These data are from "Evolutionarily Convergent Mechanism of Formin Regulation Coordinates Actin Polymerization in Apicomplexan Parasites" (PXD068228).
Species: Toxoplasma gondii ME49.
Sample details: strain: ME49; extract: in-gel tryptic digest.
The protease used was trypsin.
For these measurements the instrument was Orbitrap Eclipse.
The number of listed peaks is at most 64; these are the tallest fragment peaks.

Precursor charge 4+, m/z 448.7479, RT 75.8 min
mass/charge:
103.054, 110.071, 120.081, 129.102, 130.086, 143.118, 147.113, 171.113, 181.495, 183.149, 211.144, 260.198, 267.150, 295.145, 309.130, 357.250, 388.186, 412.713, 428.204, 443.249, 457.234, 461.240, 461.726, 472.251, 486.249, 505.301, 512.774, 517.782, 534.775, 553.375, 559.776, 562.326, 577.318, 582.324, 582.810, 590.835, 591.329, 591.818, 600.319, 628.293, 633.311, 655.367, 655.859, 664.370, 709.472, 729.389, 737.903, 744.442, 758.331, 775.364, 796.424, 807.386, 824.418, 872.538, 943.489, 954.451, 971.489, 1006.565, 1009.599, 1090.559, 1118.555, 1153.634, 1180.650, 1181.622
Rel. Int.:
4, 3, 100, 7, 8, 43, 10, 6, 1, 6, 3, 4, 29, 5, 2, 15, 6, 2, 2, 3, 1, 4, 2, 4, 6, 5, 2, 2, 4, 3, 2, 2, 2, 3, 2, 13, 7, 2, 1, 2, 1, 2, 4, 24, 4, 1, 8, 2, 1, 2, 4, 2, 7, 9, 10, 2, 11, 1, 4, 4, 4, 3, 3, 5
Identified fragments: 110.071 imm. H; 120.081 imm. F; 129.102 y1-H2O; 130.086 y1-NH3; 143.118 a2; 147.113 y1; 171.113 b2; 183.149 internal-PL-CO; 211.144 internal-PL; 260.198 y2; 267.150 internal-FF-CO; 295.145 internal-FF; 309.130 internal-GNH; 357.250 y3; 443.249 y11^3; 457.234 internal-HYR; 505.301 y8^2; 553.375 y5; 562.326 y9^2; 582.324 y10-NH3^2; 590.835 y10^2; 655.859 y11-NH3^2; 664.370 y11^2; 709.472 y6; 729.389 y12-NH3^2; 737.903 y12^2; 872.538 y7; 1009.599 y8; 1180.650 y10
Sequence: GLFFFGNHYRPVPLK (99%)
Mods: none
Explained intensity: 74%
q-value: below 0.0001
Observed mass: 1790.962 Da
Residues the ladder does not order: G1-L2, P11-V12